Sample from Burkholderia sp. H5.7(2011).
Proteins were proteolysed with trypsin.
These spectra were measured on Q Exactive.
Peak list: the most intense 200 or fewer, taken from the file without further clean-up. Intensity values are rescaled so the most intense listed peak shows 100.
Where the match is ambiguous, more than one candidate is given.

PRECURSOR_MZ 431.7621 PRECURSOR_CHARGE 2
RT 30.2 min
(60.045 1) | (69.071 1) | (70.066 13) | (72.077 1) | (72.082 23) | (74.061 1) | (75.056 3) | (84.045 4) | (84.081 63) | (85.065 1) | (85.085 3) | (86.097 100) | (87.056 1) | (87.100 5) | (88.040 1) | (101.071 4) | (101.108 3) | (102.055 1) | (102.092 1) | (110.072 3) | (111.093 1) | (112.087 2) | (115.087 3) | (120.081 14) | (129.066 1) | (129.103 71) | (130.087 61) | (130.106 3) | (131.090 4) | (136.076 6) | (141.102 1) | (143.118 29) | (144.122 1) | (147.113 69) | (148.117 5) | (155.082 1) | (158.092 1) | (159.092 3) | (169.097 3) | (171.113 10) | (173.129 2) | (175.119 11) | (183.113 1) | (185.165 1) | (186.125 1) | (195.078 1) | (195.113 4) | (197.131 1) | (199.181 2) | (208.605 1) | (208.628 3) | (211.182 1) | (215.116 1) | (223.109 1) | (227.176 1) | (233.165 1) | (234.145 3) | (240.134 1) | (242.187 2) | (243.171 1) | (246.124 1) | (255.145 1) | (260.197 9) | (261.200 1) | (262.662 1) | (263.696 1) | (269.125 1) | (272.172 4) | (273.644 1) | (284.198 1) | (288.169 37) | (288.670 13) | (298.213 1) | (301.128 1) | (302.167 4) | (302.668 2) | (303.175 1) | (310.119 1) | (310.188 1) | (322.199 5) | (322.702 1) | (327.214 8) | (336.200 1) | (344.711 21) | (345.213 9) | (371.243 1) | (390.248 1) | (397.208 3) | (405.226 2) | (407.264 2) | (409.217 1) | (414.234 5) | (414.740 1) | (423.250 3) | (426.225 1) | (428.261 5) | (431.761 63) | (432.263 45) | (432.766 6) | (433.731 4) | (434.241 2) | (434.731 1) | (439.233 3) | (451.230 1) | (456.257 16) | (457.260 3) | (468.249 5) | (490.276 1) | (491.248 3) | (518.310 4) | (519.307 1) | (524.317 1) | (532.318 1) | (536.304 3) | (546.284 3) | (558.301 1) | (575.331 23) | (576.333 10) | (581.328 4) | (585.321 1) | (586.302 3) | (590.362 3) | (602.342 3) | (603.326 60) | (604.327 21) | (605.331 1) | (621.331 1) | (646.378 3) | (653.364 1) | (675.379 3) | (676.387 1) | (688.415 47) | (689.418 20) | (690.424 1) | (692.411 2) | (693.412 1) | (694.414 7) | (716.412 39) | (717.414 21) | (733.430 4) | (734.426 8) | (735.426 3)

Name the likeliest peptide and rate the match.
GLREFLK (confidence 95%)

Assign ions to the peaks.
y(1) (147.113), y(2) (260.197), y(3) (407.264), y(4) (536.304), y(5) (692.411), b(2) (171.113), b(3) (327.214), b(4) (456.257), b(5) (603.326), b(5)++ (302.167), b(6) (716.412), y(1)-H2O (129.103), y(1)-NH3 (130.087), y(2)-H2O (242.187), y(2)-NH3 (243.171), y(5)-NH3 (675.379), b(3)-NH3 (310.188), b(4)-NH3 (439.233), b(5)-H2O (585.321), b(5)-NH3 (586.302), a(2) (143.118), a(4) (428.261), a(5) (575.331), a(6) (688.415), parent-NH3++ (423.250), parent++ (431.761), imm(E-H2O) (84.045), imm(K-NH3) (84.081), imm(L/I) (86.097), imm(K) (101.108), imm(E) (102.055), imm(R-NH3) (112.087), imm(F) (120.081), imm(K-NH3) iso1 (85.085), imm(L/I) iso1 (87.100), y(1)-H2O iso1 (130.106), y(1)-NH3 iso1 (131.090), a(2) iso1 (144.122), y(1) iso1 (148.117), y(2) iso1 (261.200), b(5)++ iso1 (302.668), parent++ iso1 (432.263), parent++ iso2 (432.766), b(4) iso1 (457.260), a(5) iso1 (576.333), b(5) iso1 (604.327), b(5) iso2 (605.331), y(5)-NH3 iso1 (676.387), a(6) iso1 (689.418), a(6) iso2 (690.424), y(5) iso1 (693.412), b(6) iso1 (717.414)